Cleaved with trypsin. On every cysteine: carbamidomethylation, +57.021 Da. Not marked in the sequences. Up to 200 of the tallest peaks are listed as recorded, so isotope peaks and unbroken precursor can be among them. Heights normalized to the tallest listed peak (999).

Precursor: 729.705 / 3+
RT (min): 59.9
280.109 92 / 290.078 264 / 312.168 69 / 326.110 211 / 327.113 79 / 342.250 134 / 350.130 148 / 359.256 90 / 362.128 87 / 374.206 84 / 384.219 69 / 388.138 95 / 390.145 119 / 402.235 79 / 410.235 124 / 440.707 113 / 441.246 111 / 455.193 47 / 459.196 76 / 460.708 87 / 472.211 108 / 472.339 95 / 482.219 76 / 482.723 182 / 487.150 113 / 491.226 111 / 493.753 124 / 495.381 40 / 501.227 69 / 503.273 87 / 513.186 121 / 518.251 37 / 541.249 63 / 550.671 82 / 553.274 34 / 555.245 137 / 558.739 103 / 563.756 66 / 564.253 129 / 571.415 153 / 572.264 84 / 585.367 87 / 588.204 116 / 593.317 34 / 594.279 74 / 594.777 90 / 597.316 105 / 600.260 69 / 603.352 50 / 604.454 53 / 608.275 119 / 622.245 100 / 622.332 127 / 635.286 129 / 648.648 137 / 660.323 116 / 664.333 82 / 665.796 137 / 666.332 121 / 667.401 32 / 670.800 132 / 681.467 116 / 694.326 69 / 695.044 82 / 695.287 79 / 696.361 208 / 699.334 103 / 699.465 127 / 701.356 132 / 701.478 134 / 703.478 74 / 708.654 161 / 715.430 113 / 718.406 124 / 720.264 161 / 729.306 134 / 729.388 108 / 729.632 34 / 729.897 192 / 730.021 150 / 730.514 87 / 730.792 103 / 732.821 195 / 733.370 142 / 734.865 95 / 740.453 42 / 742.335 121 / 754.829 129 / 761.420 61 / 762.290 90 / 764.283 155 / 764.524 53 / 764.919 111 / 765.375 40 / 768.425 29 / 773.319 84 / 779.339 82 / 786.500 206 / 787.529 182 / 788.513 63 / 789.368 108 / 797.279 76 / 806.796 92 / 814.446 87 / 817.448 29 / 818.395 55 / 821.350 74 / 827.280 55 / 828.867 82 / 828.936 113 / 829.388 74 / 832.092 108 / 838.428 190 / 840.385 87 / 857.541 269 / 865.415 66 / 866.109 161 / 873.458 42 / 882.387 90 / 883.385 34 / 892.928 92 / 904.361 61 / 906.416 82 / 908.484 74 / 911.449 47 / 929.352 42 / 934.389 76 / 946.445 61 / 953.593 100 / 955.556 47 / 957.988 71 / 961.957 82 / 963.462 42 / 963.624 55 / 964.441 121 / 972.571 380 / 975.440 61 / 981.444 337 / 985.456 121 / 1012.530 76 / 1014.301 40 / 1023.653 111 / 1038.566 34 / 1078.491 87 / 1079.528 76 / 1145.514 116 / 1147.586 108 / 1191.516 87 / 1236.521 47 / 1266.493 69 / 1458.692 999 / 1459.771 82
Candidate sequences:
- KSSVDFTDTYADASQVIIVK | probable
Modified residues: none | Chemical formula: C97H155N23O34 | Explained intensity: 19% | Cleavages seen: 11 of 19 | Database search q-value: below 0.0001 | Measured neutral mass: 2186.093 Da
Annotated peaks:
internal YAD: 350.130
b4-H2O: 384.219
b4: 402.235
b8^2+: 440.707
y4: 472.339
b9-H2O^2+: 482.219
b9-NH3^2+: 482.723
b9^2+: 491.226
b10-H2O^2+: 563.756
b10-NH3^2+: 564.253
y5: 571.415
b11^2+: 608.275
b6: 664.333
b12^2+: 665.796
y6: 699.465
b7: 765.375
y7: 786.500
y8: 857.541
b17-NH3^2+: 906.416
y9-NH3: 955.556
b9-NH3: 964.441
y9: 972.571
b9: 981.444